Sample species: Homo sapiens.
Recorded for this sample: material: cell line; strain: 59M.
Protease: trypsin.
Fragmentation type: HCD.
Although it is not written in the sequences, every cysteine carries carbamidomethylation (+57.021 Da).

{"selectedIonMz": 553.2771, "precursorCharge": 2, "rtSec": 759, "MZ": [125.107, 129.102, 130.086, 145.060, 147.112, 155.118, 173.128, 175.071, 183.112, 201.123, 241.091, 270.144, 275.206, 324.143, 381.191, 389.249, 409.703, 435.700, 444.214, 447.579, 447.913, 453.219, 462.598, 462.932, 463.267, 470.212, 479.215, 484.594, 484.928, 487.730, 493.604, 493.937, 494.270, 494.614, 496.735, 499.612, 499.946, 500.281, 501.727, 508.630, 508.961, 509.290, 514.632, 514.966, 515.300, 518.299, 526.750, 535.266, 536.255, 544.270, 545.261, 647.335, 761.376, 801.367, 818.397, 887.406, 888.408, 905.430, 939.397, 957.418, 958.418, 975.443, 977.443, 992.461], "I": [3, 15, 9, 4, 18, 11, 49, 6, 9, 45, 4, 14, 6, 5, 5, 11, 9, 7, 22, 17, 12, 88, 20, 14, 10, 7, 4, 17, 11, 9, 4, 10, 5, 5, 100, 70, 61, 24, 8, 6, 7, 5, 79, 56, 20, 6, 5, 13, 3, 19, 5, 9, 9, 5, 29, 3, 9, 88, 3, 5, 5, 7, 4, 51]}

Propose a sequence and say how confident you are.
1. LSSGNEENKK (0.99)

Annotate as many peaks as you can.
y(1)	147.112
y(2)	275.206
y(3)	389.249
y(5)	647.335
y(6)	761.376
y(6)++	381.191
y(7)	818.397
y(7)++	409.703
y(8)	905.430
y(8)++	453.219
y(9)	992.461
y(9)++	496.735
b(2)	201.123
y(1)-H2O	129.102
y(1)-NH3	130.086
y(4)-H2O	500.281
y(7)-NH3	801.367
y(8)-NH3	888.408
y(8)-H2O++	444.214
y(9)-NH3	975.443
y(9)-H2O++	487.730
b(2)-H2O	183.112
b(3)-H2O	270.144
a(2)	173.128
precursor-H2O++	544.270
SG internal	145.060
SS internal	175.071

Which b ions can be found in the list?
b2.

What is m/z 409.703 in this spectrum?
m/z 409.703: y(7)++, the last 7 residues (GNEENKK), charge 2+.